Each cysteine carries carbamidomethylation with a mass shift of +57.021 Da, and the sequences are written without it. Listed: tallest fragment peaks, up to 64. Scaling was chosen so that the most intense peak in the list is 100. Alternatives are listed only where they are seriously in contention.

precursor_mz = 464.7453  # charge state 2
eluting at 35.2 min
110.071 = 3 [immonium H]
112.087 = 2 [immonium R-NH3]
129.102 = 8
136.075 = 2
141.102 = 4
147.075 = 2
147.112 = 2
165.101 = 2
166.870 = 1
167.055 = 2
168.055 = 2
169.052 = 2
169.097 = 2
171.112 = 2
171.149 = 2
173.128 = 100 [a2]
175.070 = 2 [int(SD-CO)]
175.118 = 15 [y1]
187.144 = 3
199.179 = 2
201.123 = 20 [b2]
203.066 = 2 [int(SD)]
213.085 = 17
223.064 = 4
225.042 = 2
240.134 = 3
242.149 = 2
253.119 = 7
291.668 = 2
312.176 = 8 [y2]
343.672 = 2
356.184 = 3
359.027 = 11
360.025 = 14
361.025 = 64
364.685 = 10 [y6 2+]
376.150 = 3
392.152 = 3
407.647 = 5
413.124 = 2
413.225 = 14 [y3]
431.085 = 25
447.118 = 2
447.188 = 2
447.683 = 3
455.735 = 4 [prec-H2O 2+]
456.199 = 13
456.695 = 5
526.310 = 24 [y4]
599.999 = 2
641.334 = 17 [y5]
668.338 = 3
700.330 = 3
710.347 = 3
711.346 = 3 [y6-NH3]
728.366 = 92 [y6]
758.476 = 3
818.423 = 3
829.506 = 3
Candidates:
- SLSDLTHR	99%
Bonds covered: 6 of 7
Observed mass: 927.476 Da
Order not fixed by the main ion series: S1-L2

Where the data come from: The origin of the sample is Homo sapiens. The technique used to fragment the peptides was HCD.